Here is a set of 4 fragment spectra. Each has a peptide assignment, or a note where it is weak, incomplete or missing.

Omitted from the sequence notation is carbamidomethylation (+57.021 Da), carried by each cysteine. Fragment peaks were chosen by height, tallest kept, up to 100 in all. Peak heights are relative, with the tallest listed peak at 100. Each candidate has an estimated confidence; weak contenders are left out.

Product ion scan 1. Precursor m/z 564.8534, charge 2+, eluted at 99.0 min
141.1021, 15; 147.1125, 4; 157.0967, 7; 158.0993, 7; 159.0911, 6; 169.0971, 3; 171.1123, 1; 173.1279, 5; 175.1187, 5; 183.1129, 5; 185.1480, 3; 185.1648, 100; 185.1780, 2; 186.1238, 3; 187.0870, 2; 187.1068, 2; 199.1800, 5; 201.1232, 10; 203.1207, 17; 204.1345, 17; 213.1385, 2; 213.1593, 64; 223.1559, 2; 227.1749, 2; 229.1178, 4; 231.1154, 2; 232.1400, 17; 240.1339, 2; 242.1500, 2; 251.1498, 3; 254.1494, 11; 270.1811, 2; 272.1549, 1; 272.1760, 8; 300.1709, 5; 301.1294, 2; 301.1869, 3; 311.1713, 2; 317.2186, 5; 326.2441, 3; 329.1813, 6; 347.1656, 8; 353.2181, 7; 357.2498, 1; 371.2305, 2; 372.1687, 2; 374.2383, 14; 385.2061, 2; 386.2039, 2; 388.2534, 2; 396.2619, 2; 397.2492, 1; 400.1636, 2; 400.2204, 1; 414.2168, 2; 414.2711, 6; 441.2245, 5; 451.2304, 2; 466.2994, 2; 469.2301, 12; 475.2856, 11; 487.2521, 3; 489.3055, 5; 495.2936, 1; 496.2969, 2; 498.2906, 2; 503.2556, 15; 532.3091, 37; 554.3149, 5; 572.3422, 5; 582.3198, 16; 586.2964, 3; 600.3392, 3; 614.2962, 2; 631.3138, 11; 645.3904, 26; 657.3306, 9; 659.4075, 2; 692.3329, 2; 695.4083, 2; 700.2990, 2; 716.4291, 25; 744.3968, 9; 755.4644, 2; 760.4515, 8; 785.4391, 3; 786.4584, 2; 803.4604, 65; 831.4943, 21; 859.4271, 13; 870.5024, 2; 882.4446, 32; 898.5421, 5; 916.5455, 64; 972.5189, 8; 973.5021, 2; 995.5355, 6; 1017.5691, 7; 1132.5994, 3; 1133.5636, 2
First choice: VIISALGTGIGK (near certain)
Ions assigned: y1 = 147.1125, int(LG) = 171.1123, int(IS-CO) = 173.1279, int(IS-H2O) = 183.1129, a2 = 185.1648, y2-H2O = 186.1238, y2-NH3 = 187.1068, int(II-CO) = 199.1800, int(IS) = 201.1232, y2 = 204.1345, b2 = 213.1593, int(II) = 227.1749, int(ALG) = 242.1500, y3 = 317.2186, b3 = 326.2441, int(SALG) = 329.1813, y4 = 374.2383, b5-H2O = 466.2994, y5 = 475.2856, y6 = 532.3091, y7 = 645.3904, y8 = 716.4291, b8 = 755.4644, y9 = 803.4604, y10-H2O = 898.5421, y10 = 916.5455

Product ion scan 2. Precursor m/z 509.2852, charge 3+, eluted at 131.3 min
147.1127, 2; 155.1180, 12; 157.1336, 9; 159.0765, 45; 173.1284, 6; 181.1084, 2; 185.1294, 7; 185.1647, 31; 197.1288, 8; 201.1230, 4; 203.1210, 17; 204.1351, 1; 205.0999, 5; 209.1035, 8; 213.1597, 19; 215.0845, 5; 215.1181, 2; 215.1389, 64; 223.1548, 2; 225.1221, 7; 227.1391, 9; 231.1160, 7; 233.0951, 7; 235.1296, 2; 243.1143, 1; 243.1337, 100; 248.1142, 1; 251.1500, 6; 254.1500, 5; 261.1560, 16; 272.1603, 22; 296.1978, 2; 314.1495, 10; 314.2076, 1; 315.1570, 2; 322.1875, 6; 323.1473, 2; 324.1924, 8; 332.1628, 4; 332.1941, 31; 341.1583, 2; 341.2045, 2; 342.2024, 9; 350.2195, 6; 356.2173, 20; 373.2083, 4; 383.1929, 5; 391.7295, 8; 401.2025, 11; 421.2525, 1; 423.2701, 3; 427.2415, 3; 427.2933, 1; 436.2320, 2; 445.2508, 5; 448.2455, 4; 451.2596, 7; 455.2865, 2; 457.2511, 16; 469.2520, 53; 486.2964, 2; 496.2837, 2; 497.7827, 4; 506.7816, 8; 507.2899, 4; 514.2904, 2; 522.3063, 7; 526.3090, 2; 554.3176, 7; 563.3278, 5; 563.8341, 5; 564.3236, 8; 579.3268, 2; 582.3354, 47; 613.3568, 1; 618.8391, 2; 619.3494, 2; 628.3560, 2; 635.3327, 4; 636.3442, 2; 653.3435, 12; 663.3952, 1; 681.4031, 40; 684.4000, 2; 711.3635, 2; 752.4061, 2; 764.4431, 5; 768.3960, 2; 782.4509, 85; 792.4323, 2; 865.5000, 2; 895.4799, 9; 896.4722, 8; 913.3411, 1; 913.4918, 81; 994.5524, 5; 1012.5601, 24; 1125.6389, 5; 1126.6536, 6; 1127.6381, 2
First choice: SALEIVMTVLHAGGK (toss-up); alternatively SALELVMTVLHAGGK (toss-up)
Ions assigned, taking the likeliest candidate: y1 = 147.1127, int(AL-CO) = 157.1336, b2 = 159.0765, int(TV-CO) = 173.1284, int(HA-CO) = 181.1084, int(AL) = 185.1294, int(IV-CO) = 185.1647, int(TV) = 201.1230, int(VM-CO) = 203.1210, y2 = 204.1351, int(MT-CO) = 205.0999, int(HA) = 209.1035, int(IV) = 213.1597, int(MT-H2O) = 215.0845, int(LE-CO) = 215.1389, int(LH-CO) = 223.1548, int(LE-H2O) = 225.1221, int(VM) = 231.1160, int(MT) = 233.0951, y5^2+ = 235.1296, int(LE) = 243.1337, int(LH) = 251.1500, b3-H2O = 254.1500, y3 = 261.1560, b3 = 272.1603, int(TVL-H2O) = 296.1978, int(TVL) = 314.2076, int(LHA) = 322.1875, int(HAGG) = 323.1473, int(EIV-H2O) = 324.1924, int(VMT) = 332.1628, y4 = 332.1941, y7^2+ = 341.2045, int(EIV) = 342.2024, int(VLH) = 350.2195, int(LEI) = 356.2173, a4 = 373.2083, b4-H2O = 383.1929, y8^2+ = 391.7295, b4 = 401.2025, int(VLHA) = 421.2525, int(IVMT) = 445.2508, y9-H2O^2+ = 448.2455, int(LEIV) = 455.2865, y9^2+ = 457.2511, y5 = 469.2520, y10-H2O^2+ = 497.7827, y10^2+ = 506.7816, b5 = 514.2904, y11-H2O^2+ = 554.3176, y11^2+ = 563.3278, y11^2+ isotope = 563.8341, y6 = 582.3354, b6 = 613.3568, y12-H2O^2+ = 618.8391, y7 = 681.4031, y8-H2O = 764.4431, y8 = 782.4509, y9-H2O = 895.4799, y9-NH3 = 896.4722, y9 = 913.4918, y10-H2O = 994.5524, y10 = 1012.5601, y11 = 1125.6389

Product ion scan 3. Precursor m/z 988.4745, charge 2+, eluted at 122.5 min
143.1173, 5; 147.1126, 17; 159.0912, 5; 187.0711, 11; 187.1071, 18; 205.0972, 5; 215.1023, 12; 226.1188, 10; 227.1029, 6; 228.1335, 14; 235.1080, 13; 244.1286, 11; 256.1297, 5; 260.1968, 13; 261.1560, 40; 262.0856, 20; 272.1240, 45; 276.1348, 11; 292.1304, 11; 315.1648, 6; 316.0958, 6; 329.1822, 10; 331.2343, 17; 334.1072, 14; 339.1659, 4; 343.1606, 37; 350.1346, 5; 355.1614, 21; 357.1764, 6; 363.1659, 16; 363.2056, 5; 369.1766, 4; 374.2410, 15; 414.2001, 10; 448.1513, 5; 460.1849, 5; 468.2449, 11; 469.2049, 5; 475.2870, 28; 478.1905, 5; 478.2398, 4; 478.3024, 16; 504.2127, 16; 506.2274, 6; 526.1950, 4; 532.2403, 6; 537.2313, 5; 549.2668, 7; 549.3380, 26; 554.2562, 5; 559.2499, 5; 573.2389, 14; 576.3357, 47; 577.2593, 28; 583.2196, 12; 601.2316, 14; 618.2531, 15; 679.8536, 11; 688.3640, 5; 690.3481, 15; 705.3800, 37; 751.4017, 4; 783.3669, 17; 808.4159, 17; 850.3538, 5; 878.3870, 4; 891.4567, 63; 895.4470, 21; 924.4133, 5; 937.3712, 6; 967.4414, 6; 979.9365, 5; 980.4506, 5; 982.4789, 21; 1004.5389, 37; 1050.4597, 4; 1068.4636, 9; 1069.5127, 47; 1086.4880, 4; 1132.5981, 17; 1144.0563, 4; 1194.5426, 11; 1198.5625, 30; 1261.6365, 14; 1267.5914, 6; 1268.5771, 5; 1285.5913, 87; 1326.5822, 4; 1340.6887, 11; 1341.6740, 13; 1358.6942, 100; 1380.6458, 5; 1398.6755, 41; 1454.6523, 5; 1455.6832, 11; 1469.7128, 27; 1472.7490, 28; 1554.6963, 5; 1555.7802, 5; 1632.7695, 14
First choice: GLGEM(ox)NPEQLWETTLNK (near certain)
Ions assigned: a2 = 143.1173, y1 = 147.1126, imm(W) = 159.0912, b3 = 228.1335, y2-NH3 = 244.1286, y2 = 261.1560, int(GEM(ox)-H2O) = 316.0958, a4 = 329.1822, int(GEM(ox)) = 334.1072, b4-H2O = 339.1659, int(PEQ) = 355.1614, b4 = 357.1764, y3 = 374.2410, int(GEM(ox)N) = 448.1513, int(PEQL) = 468.2449, int(NPEQ) = 469.2049, y4 = 475.2870, b5 = 504.2127, b6-CH4SO = 554.2562, y5 = 576.3357, b6-NH3 = 601.2316, b6 = 618.2531, y11^2+ = 679.8536, y6 = 705.3800, int(PEQLWE) = 783.3669, y7 = 891.4567, y8 = 1004.5389, b10-NH3 = 1068.4636, y9 = 1132.5981, y10 = 1261.6365, y11-H2O = 1340.6887, y11-NH3 = 1341.6740, y11 = 1358.6942, y12 = 1472.7490, y13-CH4SO = 1555.7802

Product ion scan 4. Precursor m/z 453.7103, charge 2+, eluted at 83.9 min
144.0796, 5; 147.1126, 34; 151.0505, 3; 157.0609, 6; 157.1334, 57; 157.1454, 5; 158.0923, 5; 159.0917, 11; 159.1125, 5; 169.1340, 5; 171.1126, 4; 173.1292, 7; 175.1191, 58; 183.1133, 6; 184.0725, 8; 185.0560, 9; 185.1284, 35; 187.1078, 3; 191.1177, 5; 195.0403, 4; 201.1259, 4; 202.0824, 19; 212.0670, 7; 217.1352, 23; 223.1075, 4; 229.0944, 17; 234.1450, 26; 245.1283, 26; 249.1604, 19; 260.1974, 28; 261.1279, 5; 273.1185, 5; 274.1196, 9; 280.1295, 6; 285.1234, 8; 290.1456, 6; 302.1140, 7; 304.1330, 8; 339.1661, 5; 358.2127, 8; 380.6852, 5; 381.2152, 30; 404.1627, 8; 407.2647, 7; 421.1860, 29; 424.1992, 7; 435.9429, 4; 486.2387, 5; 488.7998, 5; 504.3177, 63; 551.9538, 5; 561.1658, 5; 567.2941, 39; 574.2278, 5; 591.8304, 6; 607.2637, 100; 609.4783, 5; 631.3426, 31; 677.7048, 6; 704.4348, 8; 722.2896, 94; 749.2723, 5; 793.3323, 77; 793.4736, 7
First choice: LADWMDR (near certain)
Ions assigned: a2 = 157.1334, y1-NH3 = 158.0923, imm(W) = 159.0917, y1 = 175.1191, b2 = 185.1284, y2-NH3 = 273.1185, int(DW-CO) = 274.1196, y2 = 290.1456, int(DW) = 302.1140, y4^2+ = 304.1330, y3-NH3 = 404.1627, y3 = 421.1860, b4 = 486.2387, y4 = 607.2637, y5 = 722.2896, y6 = 793.3323

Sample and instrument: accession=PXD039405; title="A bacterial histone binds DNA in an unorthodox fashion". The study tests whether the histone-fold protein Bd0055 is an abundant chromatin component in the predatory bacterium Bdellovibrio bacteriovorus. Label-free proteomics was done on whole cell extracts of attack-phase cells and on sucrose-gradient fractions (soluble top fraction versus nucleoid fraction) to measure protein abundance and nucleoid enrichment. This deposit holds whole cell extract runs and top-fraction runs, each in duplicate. Whole cell extracts or sucrose-gradient fractions digested with LysC/trypsin (iST PreOmics kit); nano-LC C18 with DMSO/formic acid gradients; data-dependent positive mode on Q Exactive (HCD) or LTQ Orbitrap Velos (CID); MaxQuant label-free quantification. Peptides were produced with trypsin as the protease. Fragmentation was done with HCD.